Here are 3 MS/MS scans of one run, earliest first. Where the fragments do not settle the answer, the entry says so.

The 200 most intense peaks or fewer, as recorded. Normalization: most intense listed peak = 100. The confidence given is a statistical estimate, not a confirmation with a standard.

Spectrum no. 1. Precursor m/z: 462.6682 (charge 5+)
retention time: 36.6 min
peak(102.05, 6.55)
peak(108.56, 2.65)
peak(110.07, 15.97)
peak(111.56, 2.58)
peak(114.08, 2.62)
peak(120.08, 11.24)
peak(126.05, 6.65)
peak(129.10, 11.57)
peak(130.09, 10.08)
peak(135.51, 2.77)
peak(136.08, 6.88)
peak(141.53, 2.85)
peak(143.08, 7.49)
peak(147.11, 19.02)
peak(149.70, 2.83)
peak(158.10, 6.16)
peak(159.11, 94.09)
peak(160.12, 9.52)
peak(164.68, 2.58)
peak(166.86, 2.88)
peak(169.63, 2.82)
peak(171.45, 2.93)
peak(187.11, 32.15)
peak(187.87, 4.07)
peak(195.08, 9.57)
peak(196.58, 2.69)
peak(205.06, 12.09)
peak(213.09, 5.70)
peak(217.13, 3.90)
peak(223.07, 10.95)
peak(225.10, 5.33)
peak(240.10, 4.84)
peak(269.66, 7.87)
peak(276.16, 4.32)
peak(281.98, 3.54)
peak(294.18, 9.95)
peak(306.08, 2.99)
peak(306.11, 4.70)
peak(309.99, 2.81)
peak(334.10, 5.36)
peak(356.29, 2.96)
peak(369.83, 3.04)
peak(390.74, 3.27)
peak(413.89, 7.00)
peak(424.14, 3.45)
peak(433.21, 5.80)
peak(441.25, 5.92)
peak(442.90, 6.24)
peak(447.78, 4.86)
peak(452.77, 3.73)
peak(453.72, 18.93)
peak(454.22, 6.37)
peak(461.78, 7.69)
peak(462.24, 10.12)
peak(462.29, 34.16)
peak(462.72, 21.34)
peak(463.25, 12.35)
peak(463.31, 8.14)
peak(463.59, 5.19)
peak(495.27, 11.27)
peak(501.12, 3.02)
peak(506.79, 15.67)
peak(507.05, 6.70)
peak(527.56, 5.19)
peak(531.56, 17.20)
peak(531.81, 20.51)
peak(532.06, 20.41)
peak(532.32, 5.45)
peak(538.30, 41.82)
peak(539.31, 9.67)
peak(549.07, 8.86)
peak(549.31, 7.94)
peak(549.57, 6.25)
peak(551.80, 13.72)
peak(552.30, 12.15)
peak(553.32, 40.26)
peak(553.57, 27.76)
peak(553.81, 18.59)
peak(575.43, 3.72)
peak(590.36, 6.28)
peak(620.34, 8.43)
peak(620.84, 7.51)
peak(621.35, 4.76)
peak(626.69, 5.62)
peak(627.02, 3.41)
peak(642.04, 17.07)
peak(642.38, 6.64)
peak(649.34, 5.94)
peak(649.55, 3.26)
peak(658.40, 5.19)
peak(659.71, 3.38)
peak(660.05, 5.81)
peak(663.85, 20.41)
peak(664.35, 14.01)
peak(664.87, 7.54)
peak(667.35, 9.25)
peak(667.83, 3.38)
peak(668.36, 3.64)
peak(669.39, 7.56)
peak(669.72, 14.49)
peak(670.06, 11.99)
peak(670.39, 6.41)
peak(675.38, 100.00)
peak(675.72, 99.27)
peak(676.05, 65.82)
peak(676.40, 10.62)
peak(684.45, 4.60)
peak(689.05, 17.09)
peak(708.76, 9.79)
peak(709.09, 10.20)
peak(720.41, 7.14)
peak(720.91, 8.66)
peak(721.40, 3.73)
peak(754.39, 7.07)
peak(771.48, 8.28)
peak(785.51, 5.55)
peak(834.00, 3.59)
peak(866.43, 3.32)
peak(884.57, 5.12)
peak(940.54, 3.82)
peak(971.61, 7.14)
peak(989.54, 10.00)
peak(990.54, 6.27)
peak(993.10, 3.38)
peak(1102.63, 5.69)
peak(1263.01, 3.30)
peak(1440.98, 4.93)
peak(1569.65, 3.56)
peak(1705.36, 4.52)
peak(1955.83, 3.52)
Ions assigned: 675.38 [y17³⁺] | 675.72 [y17³⁺+i] | 159.11 [a2] | 676.05 [y17³⁺+2i] | 187.11 [b2] | 663.85 [y11²⁺] | 147.11 [y1] | 110.07 [Imm-H] | 664.35 [y11²⁺+i] | 551.80 [y9²⁺] | 552.30 [y9²⁺+i] | 129.10 [y1-H2O] | 495.27 [y8²⁺] | 130.09 [y1-NH3] | 160.12 [a2+i] | 720.91 [y12²⁺+i] | 620.34 [y10²⁺] | 620.84 [y10²⁺+i] | 720.41 [y12²⁺] | 413.89 [y10³⁺] | 136.08 [Imm-Y] | 102.05 [Imm-E] | 442.90 [y11³⁺] | 621.35 [y10²⁺+2i] | 276.16 [y2] | 721.40 [y12²⁺+2i]
Call: VSVTTRLLISHLSGIRHYEK
Probability correct: 0.90

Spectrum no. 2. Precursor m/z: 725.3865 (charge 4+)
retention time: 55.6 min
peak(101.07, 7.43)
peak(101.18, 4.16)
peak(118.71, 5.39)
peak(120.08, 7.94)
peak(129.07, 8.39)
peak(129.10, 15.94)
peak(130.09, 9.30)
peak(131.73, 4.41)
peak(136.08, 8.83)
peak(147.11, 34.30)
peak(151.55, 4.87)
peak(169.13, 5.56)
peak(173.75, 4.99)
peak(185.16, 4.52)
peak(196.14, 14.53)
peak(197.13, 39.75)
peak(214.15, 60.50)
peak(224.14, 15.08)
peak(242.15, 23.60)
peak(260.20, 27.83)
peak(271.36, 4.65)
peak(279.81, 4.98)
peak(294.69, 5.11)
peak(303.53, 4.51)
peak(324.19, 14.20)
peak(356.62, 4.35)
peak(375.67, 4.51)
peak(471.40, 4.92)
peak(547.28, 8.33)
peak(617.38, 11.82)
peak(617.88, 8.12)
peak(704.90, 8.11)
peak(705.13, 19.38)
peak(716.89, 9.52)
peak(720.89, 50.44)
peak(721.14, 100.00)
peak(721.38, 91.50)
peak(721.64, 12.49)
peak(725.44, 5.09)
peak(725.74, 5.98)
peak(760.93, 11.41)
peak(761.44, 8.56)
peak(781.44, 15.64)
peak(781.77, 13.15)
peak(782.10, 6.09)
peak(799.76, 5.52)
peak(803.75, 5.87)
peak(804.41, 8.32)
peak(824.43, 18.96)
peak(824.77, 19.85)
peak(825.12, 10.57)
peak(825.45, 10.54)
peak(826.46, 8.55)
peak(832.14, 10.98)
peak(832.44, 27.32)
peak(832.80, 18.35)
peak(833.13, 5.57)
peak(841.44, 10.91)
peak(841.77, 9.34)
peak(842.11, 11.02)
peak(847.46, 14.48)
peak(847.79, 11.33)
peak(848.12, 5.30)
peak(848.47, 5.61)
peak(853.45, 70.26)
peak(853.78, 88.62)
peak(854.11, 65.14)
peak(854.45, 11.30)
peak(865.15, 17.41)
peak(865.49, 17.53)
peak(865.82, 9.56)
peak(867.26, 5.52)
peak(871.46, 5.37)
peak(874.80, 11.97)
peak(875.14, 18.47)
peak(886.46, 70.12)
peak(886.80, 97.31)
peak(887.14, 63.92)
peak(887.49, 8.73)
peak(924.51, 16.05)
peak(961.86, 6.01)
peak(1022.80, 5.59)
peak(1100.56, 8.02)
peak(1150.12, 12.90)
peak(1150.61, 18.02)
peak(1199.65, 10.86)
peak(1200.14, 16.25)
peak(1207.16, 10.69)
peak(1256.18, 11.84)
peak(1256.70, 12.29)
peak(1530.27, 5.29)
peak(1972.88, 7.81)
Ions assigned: 721.14 [parent-NH3⁴⁺] | 886.80 [y22³⁺+i] | 721.38 [parent-NH3⁴⁺+i] | 853.78 [y21³⁺+i] | 853.45 [y21³⁺] | 886.46 [y22³⁺] | 854.11 [y21³⁺+2i] | 887.14 [y22³⁺+2i] | 214.15 [a2] | 720.89 [parent-H2O⁴⁺] | 147.11 [y1] | 260.20 [y2] | 242.15 [b2] | 824.43 [y20³⁺] | 129.10 [y1-H2O] | 224.14 [b2-H2O] | 324.19 [b3-NH3] | 617.38 [y10²⁺] | 760.93 [y13²⁺] | 130.09 [y1-NH3] | 136.08 [Imm-Y] | 761.44 [y13²⁺+i] | 617.88 [y10²⁺+i] | 101.07 [a1]
Call: QIVSEM[Oxidation]LRYLETADYAIREEIVLK
Probability correct: 0.90

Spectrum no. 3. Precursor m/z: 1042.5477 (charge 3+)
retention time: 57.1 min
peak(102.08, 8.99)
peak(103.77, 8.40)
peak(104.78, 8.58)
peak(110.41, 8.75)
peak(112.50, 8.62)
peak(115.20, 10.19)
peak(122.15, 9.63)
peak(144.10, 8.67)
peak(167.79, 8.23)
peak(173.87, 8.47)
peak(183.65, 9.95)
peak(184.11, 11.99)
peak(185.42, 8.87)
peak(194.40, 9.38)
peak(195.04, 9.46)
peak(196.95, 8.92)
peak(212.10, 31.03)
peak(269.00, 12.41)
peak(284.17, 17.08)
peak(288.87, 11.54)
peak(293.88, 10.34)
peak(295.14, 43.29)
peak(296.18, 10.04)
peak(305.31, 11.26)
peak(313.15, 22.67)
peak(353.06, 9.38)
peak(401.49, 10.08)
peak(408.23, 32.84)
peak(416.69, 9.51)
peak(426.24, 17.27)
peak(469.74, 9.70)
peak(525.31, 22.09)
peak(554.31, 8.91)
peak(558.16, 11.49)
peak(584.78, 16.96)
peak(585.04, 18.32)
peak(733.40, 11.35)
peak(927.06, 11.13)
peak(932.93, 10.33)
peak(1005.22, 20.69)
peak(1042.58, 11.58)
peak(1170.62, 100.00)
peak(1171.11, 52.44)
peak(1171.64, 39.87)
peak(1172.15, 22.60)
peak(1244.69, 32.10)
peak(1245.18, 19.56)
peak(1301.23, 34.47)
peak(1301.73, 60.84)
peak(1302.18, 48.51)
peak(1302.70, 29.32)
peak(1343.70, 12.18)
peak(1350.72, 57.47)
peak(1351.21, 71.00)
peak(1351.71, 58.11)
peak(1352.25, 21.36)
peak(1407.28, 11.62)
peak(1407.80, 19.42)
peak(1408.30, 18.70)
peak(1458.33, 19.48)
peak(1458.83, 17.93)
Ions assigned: 1170.62 [y20²⁺] | 1350.72 [y23²⁺] | 1171.11 [y20²⁺+i] | 295.14 [b3-H2O] | 408.23 [b4-H2O] | 212.10 [b2] | 313.15 [b3] | 525.31 [b5] | 426.24 [b4] | 284.17 [y2] | 184.11 [a2] | 1407.28 [y24²⁺]
Call: NPTIVNFPITNVDLREYLSEEVQAVHK
Probability correct: 0.60

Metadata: Derived from Homo sapiens. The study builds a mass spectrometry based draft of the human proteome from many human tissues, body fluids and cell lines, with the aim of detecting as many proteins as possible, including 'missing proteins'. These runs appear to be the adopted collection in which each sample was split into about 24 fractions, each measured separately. Proteolytic enzyme: trypsin. The peptide ions were fragmented by HCD.